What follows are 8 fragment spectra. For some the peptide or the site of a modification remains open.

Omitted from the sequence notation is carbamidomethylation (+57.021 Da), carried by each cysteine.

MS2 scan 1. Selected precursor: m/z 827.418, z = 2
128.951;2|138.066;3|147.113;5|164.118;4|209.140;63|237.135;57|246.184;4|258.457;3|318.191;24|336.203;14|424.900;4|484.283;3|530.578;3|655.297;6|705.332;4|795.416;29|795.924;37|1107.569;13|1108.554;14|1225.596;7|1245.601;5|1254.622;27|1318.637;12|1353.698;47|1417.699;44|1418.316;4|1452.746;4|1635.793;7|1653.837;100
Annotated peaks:
y1 +K: 147.113
y2 +V: 246.184
y12: 1318.637
y13 +V: 1417.699
b2 +HV: 237.135
b3 +V: 336.203
b12++: 655.297
y11-CH4SO: 1107.569
y13-CH4SO: 1353.698
b3-H2O: 318.191
a2: 209.140
precursor-CH4SO++: 795.416
precursor: 1653.837
precursor-CH4SO++ iso1: 795.924
Ranked matches:
- HVVFGTVVEGM[Oxidation]DVVK with a sodium ion in place of a proton (+21.982 Da) (unlocalised) | low, 40%

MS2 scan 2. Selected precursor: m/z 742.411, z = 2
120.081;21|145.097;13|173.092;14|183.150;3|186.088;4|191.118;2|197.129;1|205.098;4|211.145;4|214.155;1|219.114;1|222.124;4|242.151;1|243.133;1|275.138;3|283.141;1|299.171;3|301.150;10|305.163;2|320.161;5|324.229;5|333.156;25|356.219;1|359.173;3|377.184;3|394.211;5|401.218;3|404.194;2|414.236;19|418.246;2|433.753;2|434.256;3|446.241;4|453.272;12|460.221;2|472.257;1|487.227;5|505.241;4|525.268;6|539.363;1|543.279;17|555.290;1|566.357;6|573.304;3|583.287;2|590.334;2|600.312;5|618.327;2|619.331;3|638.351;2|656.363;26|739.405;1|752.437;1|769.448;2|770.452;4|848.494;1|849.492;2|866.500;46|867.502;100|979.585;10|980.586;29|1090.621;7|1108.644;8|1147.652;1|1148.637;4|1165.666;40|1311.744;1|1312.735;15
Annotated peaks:
y3 +D[Dehydrated]GK: 301.150
y4 +I: 414.236
y5 +E: 543.279
y6 +L: 656.363
y7 +I: 769.448
y8 +P: 866.500
y8++: 433.753
y9 +L: 979.585
y12 +FGQ: 1311.744
b2 +TA: 173.092
b3 +F: 320.161
b4 +G: 377.184
b5 +Q: 505.241
b6 +L: 618.327
y3-H2O: 283.141
y5-H2O: 525.268
y6-H2O: 638.351
y8-H2O: 848.494
y10-NH3: 1090.621
b4-H2O: 359.173
b5-H2O: 487.227
b6-H2O: 600.312
b11-H2O: 1165.666
a2: 145.097
a6: 590.334
int(LP-CO): 183.150
int(GQ): 186.088
int(AF-CO): 191.118
int(FG): 205.098
int(LP): 211.145
int(QL-CO): 214.155
int(AF): 219.114
int(QL): 242.151
int(LE): 243.133
int(GQL): 299.171
int(LPI): 324.229
int(FGQ): 333.156
int(ILE): 356.219
int(AFGQ): 404.194
int(FGQL): 446.241
int(PILE): 453.272
int(PILEI): 566.357
immonium F: 120.081
Ranked matches:
- TAFGQLPILEID[Dehydrated]GK | fairly high, 85%
Elemental formula: C69H110N16O20

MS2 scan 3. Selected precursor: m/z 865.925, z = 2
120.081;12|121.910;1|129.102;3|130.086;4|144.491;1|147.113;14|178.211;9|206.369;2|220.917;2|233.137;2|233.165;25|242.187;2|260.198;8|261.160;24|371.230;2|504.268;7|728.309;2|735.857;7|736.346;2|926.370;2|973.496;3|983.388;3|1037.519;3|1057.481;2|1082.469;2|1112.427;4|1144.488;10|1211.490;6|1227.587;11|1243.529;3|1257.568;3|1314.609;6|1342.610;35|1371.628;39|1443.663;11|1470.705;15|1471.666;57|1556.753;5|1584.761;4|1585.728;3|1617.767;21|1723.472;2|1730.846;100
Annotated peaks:
y1 +K: 147.113
y2 +I: 260.198
y4 +DE: 504.268
y6 +SD[Cation:Na]: 728.309
y9 +SEI: 1057.481
y10 +S: 1144.488
y11 +L: 1257.568
y12 +G: 1314.609
y13 +G: 1371.628
y14 +V: 1470.705
y14++: 735.857
y15 +F: 1617.767
b2 +IF: 261.160
b12: 1227.587
b13 +D: 1342.610
b14 +E: 1471.666
b15 +I: 1584.761
y1-H2O: 129.102
y1-NH3: 130.086
y2-H2O: 242.187
y3-H2O: 371.230
a2: 233.165
a14: 1443.663
a15: 1556.753
precursor: 1730.846
immonium F: 120.081
Ranked matches:
- IFVGGLSSEISDDEIK, carrying a sodium ion in place of a proton (+21.982 Da) at an undetermined site | fairly high, 90%

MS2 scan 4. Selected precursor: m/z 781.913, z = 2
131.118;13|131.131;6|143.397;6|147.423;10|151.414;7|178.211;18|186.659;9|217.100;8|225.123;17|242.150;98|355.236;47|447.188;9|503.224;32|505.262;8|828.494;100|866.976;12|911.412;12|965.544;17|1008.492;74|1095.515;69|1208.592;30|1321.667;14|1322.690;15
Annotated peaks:
y7: 911.412
y8 +P: 1008.492
y9 +S: 1095.515
y10 +L: 1208.592
y11 +L: 1321.667
b2 +LQ: 242.150
b3 +L: 355.236
y4-H2O: 503.224
b2-NH3: 225.123
int(SPFD): 447.188
Ranked matches:
- LQLLSPFDKW[Oxidation]DGK | very low, 25%

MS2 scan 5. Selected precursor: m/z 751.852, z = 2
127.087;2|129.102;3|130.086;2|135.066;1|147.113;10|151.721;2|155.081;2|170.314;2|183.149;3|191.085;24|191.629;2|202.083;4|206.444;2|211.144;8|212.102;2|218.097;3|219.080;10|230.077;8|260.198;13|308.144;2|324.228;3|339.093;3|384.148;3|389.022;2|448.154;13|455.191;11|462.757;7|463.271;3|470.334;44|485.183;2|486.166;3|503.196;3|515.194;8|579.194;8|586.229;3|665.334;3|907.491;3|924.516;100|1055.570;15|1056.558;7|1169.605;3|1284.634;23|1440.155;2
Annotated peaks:
y1 +K: 147.113
y2 +L: 260.198
y4 +PI: 470.334
y8: 924.516
y8++: 462.757
y9 +M: 1055.570
y10 +N: 1169.605
y11 +N[Deamidated]: 1284.634
b2 +M[Oxidation]A: 219.080
b4 +N[Deamidated]N: 448.154
b5 +M: 579.194
y1-H2O: 129.102
y1-NH3: 130.086
y8-NH3: 907.491
b2-CH4SO: 155.081
b5-CH4SO: 515.194
a2: 191.085
int(PI-CO): 183.149
int(N[Deamidated]N-CO): 202.083
int(PI): 211.144
int(PN): 212.102
int(N[Deamidated]N): 230.077
int(PIL): 324.228
int(PNNE): 455.191
Ranked matches:
- M[Oxidation]AN[Deamidated]NMPNNEPILK | fairly high, 90%
- M[Oxidation]ANN[Deamidated]MPNNEPILK | very low, 10%
Positional isomers that this scan does not fully resolve.
Elemental formula: C62H103N17O22S2

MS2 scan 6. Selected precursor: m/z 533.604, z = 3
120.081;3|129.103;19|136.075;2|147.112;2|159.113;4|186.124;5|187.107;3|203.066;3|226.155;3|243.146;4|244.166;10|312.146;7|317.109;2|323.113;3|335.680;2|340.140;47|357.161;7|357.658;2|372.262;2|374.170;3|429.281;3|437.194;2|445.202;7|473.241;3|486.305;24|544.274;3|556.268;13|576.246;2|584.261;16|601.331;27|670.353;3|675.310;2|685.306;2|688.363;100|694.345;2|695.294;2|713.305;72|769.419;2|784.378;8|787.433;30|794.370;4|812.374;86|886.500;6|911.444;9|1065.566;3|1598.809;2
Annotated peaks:
y1 +K: 147.112
y2 +P: 244.166
y3 +K: 372.262
y4 +G: 429.281
y5 +G: 486.305
y6 +D: 601.331
y7 +S: 688.363
y8 +V: 787.433
y9 +V: 886.500
b2 +HW[Oxidation]: 340.140
b3 +P: 437.194
b4 +F: 584.261
b5 +E: 713.305
b6 +V: 812.374
b7 +V: 911.444
y1-H2O: 129.103
y2-H2O: 226.155
y7-H2O: 670.353
y7-H2O++: 335.680
y8-H2O: 769.419
b5-H2O: 695.294
b6-H2O: 794.370
a2: 312.146
a4: 556.268
a5: 685.306
a6: 784.378
int(VS-CO): 159.113
int(GK): 186.124
int(VS): 187.107
int(SD): 203.066
int(GGK): 243.146
int(SDGG): 317.109
int(PFE): 374.170
int(PFEV): 473.241
int(W[Oxidation]PFE): 576.246
immonium F: 120.081
Ranked matches:
- HW[Oxidation]PFEVVSDGGKPK | medium, 70%
- H[Oxidation]WPFEVVSDGGKPK | very low, 5%
Positional isomers that this scan does not fully resolve.

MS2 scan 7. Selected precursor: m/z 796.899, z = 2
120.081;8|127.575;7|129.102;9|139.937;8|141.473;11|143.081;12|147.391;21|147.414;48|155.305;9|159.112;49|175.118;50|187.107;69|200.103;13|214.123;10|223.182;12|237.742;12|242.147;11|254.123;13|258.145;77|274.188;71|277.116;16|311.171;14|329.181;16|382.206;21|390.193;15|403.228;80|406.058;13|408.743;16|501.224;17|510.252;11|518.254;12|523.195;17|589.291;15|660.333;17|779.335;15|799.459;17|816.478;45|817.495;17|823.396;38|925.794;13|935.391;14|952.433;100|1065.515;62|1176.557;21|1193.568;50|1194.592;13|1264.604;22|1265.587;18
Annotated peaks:
y3 +N[Deamidated]QK: 390.193
y4 +Q: 518.254
y5 +A: 589.291
y6 +A: 660.333
y7 +Y: 823.396
y8 +E: 952.433
y9 +I: 1065.515
y10 +Q: 1193.568
y11 +A: 1264.604
b2 +SV: 187.107
b3 +A: 258.145
b4 +A: 329.181
y1-H2O: 129.102
y4-NH3: 501.224
y10-NH3: 1176.557
b4-H2O: 311.171
b5-H2O: 382.206
a2: 159.112
int(AA): 143.081
int(AQ): 200.103
int(QI): 242.147
Ranked matches:
- SVAAAQIEYAAQN[Deamidated]QK | low, 50%
- SVAAAQIEYAAQNQ[Deamidated]K | low, 50%
Positional isomers that this scan does not fully resolve.

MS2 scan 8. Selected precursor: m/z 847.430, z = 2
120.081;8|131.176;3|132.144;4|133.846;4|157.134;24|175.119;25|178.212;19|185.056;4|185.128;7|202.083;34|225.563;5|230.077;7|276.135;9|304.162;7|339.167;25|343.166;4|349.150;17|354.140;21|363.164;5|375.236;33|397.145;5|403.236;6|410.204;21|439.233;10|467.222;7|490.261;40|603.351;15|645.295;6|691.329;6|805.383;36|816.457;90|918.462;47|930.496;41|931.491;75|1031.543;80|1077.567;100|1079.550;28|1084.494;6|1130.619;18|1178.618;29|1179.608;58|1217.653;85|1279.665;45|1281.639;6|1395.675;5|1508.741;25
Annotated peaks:
y1 +R: 175.119
y3 +SL: 375.236
y4 +N[Deamidated]: 490.261
y6 +SN: 691.329
y7 +N: 805.383
y8 +I: 918.462
y9 +I: 1031.543
y10 +V: 1130.619
y11 +S: 1217.653
b2 +SN: 202.083
b3 +F: 349.150
b2-NH3: 185.056
b6-H2O: 645.295
int(FQS): 363.164
immonium F: 120.081
Ranked matches:
- SNFQSVIINSNN[Deamidated]SLR | fairly high, 90%
- SNFQSVIINSN[Deamidated]NSLR | very low, 5%
Positional isomers that this scan does not fully resolve.
Elemental formula: C71H116N22O26

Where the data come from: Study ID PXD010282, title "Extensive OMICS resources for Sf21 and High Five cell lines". Species in the dataset: Spodoptera frugiperda and Trichoplusia ni. Proteolysis was carried out with trypsin. Note that fragments of known charge are reported as if singly charged.